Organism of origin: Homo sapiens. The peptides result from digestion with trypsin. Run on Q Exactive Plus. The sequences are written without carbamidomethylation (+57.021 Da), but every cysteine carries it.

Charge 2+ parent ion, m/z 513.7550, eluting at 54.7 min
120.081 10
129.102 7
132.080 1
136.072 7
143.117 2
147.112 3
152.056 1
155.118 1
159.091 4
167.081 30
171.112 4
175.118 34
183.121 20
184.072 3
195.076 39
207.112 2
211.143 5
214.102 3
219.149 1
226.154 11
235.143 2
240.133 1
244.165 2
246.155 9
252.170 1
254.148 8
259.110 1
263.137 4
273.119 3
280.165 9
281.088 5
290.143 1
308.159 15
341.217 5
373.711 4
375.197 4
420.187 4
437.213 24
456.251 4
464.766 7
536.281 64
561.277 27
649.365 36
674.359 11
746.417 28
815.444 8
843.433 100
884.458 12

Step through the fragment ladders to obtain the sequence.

Given a precursor m/z of 513.7550 and a charge of 2+, the neutral mass equals 1025.495 Da.

From the C-terminus, the y series, with water plus one proton (19.018) as its origin:
y1 175.118: +156.100 = R
y2 290.143: +115.025 = D
y3 437.213: +147.070 = F
y4 536.281: +99.068 = V
y5 649.365: +113.084 = L/I
y6 746.417: +97.052 = P
From the last y ion to the intact peptide (MH+): 280.09 = a gap, left open

These singly charged ions give only part of the sequence: <280.09>PLVFDR. L is written for L/I.

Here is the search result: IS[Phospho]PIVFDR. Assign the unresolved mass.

- IS[Phospho]: calculated 280.082, observed 280.09
The whole peptide comes to 1025.495 Da, against 1025.495 measured.

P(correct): 0.99
Interpreted peaks:
mz,ion
536.281,y4
649.365,y5
175.118,y1
746.417,y6
437.213,y3
120.081,F immonium
280.165,b3-H3PO4
815.444,y7-H3PO4
464.766,precursor-H3PO4++
211.143,internal PI
281.088,b2
420.187,y3-NH3
373.711,y6++
273.119,y2-NH3
290.143,y2